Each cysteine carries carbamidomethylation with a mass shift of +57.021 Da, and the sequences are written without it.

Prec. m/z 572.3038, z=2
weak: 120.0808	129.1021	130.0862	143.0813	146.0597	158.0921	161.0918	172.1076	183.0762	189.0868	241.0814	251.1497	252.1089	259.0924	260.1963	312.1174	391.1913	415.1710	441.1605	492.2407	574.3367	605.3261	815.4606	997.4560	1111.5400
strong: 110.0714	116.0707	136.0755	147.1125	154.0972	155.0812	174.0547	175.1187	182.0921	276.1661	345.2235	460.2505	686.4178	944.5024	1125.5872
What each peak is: 158.0921: y1-NH3, 172.1076: a2, 175.1187: y1, 182.0921: b2-H2O, 183.0762: b2-NH3, 312.1174: b3-NH3, 345.2235: y3, 441.1605: b4-NH3, 460.2505: y4, 686.4178: y6, 815.4606: y7, 944.5024: y8
Top hit: QAEELLDVAR
Reliability: very strong
Lower-ranked matches: -
Modified residues: none; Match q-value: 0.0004; Precursor neutral mass: 1142.593 Da; Residues the ladder does not order: Q1-A2, V8-A9

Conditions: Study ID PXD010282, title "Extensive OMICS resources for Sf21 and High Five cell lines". Species in the dataset: Spodoptera frugiperda and Trichoplusia ni. Experimental condition: strain: Sf21; material: cells; extract: tryptic peptides, high pH reversed-phase prefractionated; method: MaxQuant Andromeda peak list, HCD FTMS. Proteolysis: trypsin. Fragment peaks have been charge-reduced to 1+ wherever their charge could be determined.